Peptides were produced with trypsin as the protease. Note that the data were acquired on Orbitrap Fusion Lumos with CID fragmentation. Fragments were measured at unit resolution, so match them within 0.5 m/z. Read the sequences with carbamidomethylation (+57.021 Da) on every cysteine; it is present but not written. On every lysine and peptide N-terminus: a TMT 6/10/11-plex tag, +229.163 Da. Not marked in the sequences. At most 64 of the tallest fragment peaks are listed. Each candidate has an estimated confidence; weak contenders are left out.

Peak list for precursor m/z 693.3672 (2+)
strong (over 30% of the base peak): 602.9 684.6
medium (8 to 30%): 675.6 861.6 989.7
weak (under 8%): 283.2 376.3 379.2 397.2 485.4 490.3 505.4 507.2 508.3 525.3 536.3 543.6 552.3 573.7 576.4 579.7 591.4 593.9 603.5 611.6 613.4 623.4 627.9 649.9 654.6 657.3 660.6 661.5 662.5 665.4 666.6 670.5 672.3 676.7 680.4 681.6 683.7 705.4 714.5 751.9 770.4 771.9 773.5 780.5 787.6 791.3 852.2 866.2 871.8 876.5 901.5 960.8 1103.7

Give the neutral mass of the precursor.
1384.720 Da = 2 × (m/z − 1.00728).

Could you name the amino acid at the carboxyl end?
Tyrosine (Y).

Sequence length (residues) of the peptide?
Residues: 10.

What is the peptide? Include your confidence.
  AAIQTFQNTY: confident, 99%

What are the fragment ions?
[(283.2, "y2"), (397.2, "y3"), (485.4, "b3"), (525.3, "y4"), (613.4, "b4"), (672.3, "y5"), (684.6, "parent-H2O++"), (714.5, "b5"), (773.5, "y6"), (861.6, "b6"), (901.5, "y7"), (989.7, "b7"), (1103.7, "b8")]

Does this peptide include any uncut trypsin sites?
Zero missed sites.

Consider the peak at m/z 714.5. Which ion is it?
Ion: b5. m/z: 714.5. Corresponds to the first 5 residues (AAIQT), charge 1+.

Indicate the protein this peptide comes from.
U5 small nuclear ribonucleoprotein 40 kDa protein (SNRNP40, Q96DI7), residues 185 to 194.